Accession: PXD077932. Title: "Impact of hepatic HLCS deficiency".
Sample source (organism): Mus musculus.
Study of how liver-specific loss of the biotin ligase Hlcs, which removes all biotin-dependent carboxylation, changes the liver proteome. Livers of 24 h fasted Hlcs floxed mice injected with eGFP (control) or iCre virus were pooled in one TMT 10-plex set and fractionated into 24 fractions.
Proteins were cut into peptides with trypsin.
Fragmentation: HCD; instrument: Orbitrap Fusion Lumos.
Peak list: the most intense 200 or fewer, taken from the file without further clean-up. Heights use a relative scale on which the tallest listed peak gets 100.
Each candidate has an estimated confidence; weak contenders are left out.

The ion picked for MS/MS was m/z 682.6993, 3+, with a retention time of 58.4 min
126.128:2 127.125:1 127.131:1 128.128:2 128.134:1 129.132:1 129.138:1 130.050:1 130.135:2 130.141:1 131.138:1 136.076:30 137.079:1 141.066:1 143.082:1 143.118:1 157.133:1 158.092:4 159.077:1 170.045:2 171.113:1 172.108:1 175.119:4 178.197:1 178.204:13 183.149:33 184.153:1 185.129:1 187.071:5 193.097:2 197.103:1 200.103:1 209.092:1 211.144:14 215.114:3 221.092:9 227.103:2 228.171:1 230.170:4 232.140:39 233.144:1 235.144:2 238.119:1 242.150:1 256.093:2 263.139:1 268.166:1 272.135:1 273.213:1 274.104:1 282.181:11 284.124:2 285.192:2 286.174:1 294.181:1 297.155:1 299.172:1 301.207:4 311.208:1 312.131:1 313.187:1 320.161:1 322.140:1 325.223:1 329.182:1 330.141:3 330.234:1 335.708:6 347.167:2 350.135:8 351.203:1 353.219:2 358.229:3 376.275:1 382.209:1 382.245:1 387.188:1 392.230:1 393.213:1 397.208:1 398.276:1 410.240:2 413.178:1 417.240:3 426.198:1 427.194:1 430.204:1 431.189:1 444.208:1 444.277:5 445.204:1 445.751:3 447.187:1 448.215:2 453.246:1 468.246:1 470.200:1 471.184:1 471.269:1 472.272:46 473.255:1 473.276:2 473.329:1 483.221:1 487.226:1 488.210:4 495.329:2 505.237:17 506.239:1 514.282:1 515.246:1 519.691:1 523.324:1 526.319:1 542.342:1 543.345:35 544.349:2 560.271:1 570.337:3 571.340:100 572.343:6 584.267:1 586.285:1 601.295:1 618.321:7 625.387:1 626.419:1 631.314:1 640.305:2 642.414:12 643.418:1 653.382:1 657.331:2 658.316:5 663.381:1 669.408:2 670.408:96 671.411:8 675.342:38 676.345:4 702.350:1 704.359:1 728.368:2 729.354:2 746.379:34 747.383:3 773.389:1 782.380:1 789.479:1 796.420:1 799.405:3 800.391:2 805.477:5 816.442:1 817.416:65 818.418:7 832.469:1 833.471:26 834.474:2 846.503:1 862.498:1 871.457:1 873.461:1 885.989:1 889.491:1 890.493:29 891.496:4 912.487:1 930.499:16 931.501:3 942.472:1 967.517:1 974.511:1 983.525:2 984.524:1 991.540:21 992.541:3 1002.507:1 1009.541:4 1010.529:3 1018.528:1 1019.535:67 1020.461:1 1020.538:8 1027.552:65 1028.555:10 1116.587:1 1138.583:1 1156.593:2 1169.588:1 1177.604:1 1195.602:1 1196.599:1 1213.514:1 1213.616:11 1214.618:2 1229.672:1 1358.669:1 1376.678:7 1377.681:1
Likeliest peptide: [TMT6plex]-AGNVVYGEPIAAGLGTDGR (prob. 99%)
PTMs: a TMT 6/10/11-plex tag on the N-terminus
Formula: C86[13C]4H145N24[15N]O29
Precursor error: +0.8 ppm
Bond coverage: 18 of 18
Species: Mus musculus
Measured neutral mass: 2045.076 Da
Residues the ladder does not order: none
Interpreted peaks: {"126.128": "tag reporter", "127.125": "tag reporter", "127.131": "tag reporter", "128.128": "tag reporter", "128.134": "tag reporter", "129.132": "tag reporter", "129.138": "tag reporter", "130.135": "tag reporter", "130.141": "tag reporter", "131.138": "tag reporter", "136.076": "Imm-Y", "137.079": "Imm-Y 13C", "141.066": "GT-H2O internal", "143.082": "AA internal", "143.118": "GL-CO internal", "157.133": "IA-CO internal", "158.092": "y1-NH3", "159.077": "GT internal", "171.113": "GL internal", "175.119": "y1", "183.149": "PI-CO internal", "184.153": "PI-CO internal 13C", "185.129": "IA internal", "187.071": "GE internal", "193.097": "YG-CO internal", "200.103": "AAG internal", "209.092": "EP-H2O internal", "211.144": "PI internal", "215.114": "y2-NH3", "221.092": "YG internal", "227.103": "EP internal", "230.170": "whole tag", "232.140": "y2", "233.144": "y2 13C", "235.144": "VY-CO internal", "242.150": "AGL internal", "256.093": "GTD-H2O internal", "263.139": "VY internal", "273.213": "a1", "274.104": "GTD internal", "282.181": "PIA internal", "284.124": "GEP internal", "299.172": "AGLG internal", "301.207": "b1", "313.187": "NVV internal", "320.161": "VYG internal", "329.182": "GLGT internal", "330.141": "y3-NH3", "330.234": "a2", "347.167": "y3", "350.135": "YGE internal", "353.219": "PIAA internal", "358.229": "b2", "387.188": "LGTD internal", "397.208": "GEPI internal", "410.240": "PIAAG internal", "430.204": "y4-H2O", "431.189": "y4-NH3", "444.277": "a3", "447.187": "YGEP internal", "448.215": "y4", "472.272": "b3", "473.276": "b3 13C", "487.226": "y5-H2O", "488.210": "y5-NH3", "505.237": "y5", "506.239": "y5 13C", "514.282": "y11^2+", "523.324": "PIAAGL internal", "543.345": "a4", "544.349": "a4 13C", "571.340": "b4", "572.343": "b4 13C", "601.295": "y6-NH3", "618.321": "y6", "642.414": "a5", "643.418": "a5 13C", "653.382": "b5-NH3", "657.331": "y7-H2O", "658.316": "y7-NH3", "670.408": "b5", "671.411": "b5 13C", "675.342": "y7", "676.345": "y7 13C", "728.368": "y8-H2O", "729.354": "y8-NH3", "746.379": "y8", "747.383": "y8 13C", "799.405": "y9-H2O", "800.391": "y9-NH3", "805.477": "a6", "816.442": "b6-NH3", "817.416": "y9", "818.418": "y9 13C", "833.471": "b6", "834.474": "b6 13C", "862.498": "a7", "890.493": "b7", "891.496": "b7 13C", "912.487": "y10-H2O", "930.499": "y10", "931.501": "y10 13C", "991.540": "a8", "992.541": "a8 13C", "1002.507": "b8-NH3", "1009.541": "y11-H2O", "1010.529": "y11-NH3", "1019.535": "b8", "1020.538": "b8 13C", "1027.552": "y11", "1028.555": "y11 13C", "1116.587": "b9", "1138.583": "y12-H2O", "1156.593": "y12", "1195.602": "y13-H2O", "1196.599": "y13-H2O 13C", "1213.616": "y13", "1214.618": "y13 13C", "1229.672": "b10", "1358.669": "y14-H2O", "1376.678": "y14", "1377.681": "y14 13C"}